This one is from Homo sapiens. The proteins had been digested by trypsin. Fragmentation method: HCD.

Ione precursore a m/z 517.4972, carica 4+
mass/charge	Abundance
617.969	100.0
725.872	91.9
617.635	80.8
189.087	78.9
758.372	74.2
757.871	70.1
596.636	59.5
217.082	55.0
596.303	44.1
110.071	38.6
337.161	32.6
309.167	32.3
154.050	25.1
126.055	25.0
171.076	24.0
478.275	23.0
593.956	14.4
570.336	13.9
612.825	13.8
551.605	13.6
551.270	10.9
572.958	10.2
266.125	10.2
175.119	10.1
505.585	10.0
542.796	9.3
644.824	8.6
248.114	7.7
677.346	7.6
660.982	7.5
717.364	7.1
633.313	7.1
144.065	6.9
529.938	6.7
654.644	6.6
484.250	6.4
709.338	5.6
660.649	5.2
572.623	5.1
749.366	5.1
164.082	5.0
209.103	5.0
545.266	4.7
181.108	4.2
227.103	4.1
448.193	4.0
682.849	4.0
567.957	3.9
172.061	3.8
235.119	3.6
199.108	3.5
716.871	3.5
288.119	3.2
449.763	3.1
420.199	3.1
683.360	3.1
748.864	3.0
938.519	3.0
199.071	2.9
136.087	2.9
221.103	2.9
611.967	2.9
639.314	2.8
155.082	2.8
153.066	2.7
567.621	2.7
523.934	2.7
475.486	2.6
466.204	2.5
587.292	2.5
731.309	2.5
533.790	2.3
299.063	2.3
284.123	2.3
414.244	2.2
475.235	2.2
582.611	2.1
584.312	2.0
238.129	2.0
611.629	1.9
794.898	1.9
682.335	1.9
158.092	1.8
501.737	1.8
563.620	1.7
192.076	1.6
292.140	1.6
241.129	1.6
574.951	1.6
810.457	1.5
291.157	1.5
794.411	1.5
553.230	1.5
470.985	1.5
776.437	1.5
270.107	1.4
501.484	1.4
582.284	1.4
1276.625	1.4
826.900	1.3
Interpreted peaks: 175.119 y1 +R | 570.336 y5 | 414.244 y7++ +TR | 449.763 y8++ +A | 478.275 y9++ +G | 542.796 y10++ +E | 644.824 y12++ +GM(+15.99) | 757.871 y14++ +PE | 505.585 y14+++ | 551.270 y15+++ +H | 574.951 y16+++ +A | 593.956 y17+++ +G | 617.635 y18+++ +A | 660.649 y19+++ +E | 217.082 b2 +SE | 288.119 b3 +A | 553.230 b6 +GAH | 158.092 y1-NH3 | 810.457 y7-NH3 | 938.519 y9-NH3 | 533.790 y10-H2O++ | 612.825 y12-CH4SO++ | 725.872 y14-CH4SO++ | 748.864 y14-H2O++ | 199.071 b2-H2O | 270.107 b3-H2O | 189.087 a2 | 266.125 int. GAH | 284.123 int. PEG | 337.161 int. AGAH | 110.071 Imm-H | 551.605 y15+++ isotope | 617.969 y18+++ isotope | 660.982 y19+++ isotope | 749.366 y14-H2O++ isotope | 758.372 y14++ isotope
Potential peptides:
1) SEAGAHPEGM(+15.99)EGATRPGLQR - 99%
PTMs: oxidation on M10
Formula: C83H135N29O31S
Calculated monoisotopic mass: 2065.9600 Da
Precursor mass error: -0.1 ppm
Share of listed intensity explained: 66%
Cleavages seen: 13 of 19
Protein match: S-geranylgeranyl-glutathione receptor P2RY8 (P2RY8, Q86VZ1)
Protein positions: 335-354
Taxon: Homo sapiens
Order taken from the database: P7-E8, G9-M10, T14-R15, P16-Q19